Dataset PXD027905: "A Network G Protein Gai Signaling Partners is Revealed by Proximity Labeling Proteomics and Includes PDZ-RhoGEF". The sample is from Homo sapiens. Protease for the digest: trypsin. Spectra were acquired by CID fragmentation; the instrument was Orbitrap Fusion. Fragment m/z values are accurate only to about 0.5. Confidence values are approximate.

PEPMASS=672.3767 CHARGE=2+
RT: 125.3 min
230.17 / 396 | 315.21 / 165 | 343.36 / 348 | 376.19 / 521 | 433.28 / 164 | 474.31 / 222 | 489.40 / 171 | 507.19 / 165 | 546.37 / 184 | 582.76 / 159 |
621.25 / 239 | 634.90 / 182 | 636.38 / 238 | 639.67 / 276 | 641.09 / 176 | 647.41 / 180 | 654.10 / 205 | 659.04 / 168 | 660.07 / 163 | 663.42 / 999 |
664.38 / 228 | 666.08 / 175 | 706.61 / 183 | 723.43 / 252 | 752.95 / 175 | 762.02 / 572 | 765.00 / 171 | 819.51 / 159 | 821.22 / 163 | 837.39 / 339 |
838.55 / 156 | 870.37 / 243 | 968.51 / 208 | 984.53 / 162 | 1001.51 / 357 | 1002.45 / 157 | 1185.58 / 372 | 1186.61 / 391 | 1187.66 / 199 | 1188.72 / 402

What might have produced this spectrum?
(+229.16)-IMFSEMK(+229.16)
Match confidence: almost certain, 99%

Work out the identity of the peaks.
a1 (315.21); b1 (343.36); y1 (376.19); b2 (474.31); y2-H2O (489.40); y2 (507.19); b3 (621.25); y3 (636.38); precursor-H2O++ (663.42); y4 (723.43); b5-H2O (819.51); b5 (837.39); b5 M+1 (838.55); y5 (870.37); b6 (968.51); y6-NH3 (984.53); y6 (1001.51); y6 M+1 (1002.45)

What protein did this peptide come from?
DNA ligase 3 (LIG3, P49916), residues 628 to 634.

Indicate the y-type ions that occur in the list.
y1, y2, y3, y4, y5 and y6.

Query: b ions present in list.
b1, b2, b3, b5 and b6.

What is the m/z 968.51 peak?
The identity of the m/z 968.51 peak is b6: the first 6 residues (IMFSEM), charge 1+.